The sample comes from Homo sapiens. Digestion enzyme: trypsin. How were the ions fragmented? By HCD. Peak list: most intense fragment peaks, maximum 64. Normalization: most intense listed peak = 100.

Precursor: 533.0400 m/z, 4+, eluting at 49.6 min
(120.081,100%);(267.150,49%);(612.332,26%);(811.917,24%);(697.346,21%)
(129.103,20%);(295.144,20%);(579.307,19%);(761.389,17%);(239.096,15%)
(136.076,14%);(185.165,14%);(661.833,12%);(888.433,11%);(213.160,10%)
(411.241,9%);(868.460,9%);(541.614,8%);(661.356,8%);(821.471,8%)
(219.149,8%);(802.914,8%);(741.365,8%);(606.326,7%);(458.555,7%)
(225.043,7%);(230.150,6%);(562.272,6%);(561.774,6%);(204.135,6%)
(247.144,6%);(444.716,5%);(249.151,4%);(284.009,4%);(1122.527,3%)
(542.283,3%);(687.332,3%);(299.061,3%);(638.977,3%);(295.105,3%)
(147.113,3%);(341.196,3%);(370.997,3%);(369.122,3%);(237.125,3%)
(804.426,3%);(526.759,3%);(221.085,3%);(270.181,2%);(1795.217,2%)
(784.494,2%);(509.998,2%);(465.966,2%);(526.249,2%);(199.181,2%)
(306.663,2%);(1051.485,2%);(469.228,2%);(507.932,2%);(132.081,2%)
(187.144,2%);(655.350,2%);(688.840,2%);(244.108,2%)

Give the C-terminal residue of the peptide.
Lysine, i.e. K.

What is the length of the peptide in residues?
Number of residues: 18.

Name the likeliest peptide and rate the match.
FFVLTKASLAYFEDRHGK
Est. probability: 90%

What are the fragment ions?
147.11 [y1], 204.14 [y2], 341.20 [y3], 249.15 [y4(2+)], 306.66 [y5(2+)], 741.37 [y6], 888.43 [y7], 444.72 [y7(2+)], 1051.49 [y8], 526.25 [y8(2+)], 1122.53 [y9], 561.77 [y9(2+)], 661.83 [y11(2+)], 697.35 [y12(2+)], 761.39 [y13(2+)], 507.93 [y13(3+)], 811.92 [y14(2+)], 541.61 [y14(3+)], 868.46 [y15(2+)], 579.31 [y15(3+)], 661.36 [y17(3+)], 295.14 [b2], 129.10 [y1-H2O], 688.84 [y12-NH3(2+)], 802.91 [y14-H2O(2+)], 267.15 [a2], 185.17 [internal-VL-CO], 213.16 [internal-VL], 219.15 [internal-FV-CO], 230.15 [internal-TK], 247.14 [internal-FV], 120.08 [imm F], 136.08 [imm Y], 562.27 [y9(2+) M+1]

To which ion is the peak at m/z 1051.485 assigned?
Ion: y8. m/z: 1051.485. Corresponds to the last 8 residues (YFEDRHGK), charge 1+.

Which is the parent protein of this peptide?
Tyrosine-protein kinase ITK/TSK (ITK, Q08881), residues 30 to 47.

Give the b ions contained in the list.
b2.